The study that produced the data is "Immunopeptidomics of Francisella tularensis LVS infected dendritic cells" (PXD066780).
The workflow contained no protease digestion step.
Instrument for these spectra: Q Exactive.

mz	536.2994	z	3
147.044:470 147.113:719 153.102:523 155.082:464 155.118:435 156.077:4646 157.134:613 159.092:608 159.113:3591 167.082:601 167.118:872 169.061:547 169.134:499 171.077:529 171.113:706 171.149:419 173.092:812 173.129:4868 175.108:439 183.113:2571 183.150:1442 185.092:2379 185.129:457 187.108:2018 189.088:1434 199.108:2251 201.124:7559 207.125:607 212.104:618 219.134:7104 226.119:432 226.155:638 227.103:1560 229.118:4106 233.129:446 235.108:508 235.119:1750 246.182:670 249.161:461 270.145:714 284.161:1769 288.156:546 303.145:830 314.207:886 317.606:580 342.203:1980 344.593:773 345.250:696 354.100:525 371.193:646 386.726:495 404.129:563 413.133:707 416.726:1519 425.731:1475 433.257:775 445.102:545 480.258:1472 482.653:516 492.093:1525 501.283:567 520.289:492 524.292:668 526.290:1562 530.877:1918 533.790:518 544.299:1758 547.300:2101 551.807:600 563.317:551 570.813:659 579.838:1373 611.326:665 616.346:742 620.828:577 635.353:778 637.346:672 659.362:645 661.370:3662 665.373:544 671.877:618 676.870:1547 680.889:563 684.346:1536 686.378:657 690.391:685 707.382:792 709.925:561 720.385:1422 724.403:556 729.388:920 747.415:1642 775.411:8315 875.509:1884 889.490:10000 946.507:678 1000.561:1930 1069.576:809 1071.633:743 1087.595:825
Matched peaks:
219.134,y2
520.289,y5
946.507,y9
551.807,y10^2+
747.415,y13^2+
229.118,b2
342.203,b3
661.370,b5
775.411,b6
1000.561,b8
1087.595,b9
544.299,b9^2+
680.889,y12-H2O^2+
1069.576,b9-H2O
635.353,b11-H2O^2+
686.378,b12-NH3^2+
729.388,b13-H2O^2+
201.124,a2
314.207,a3
270.145,internal SVT-H2O
288.156,internal SVT
433.257,internal LYR
547.300,internal LYRN
Interpretation: LDLYRNPKSVTTSL (prob. 0.99)
Share of listed intensity explained: 36%
Taxon: Mus musculus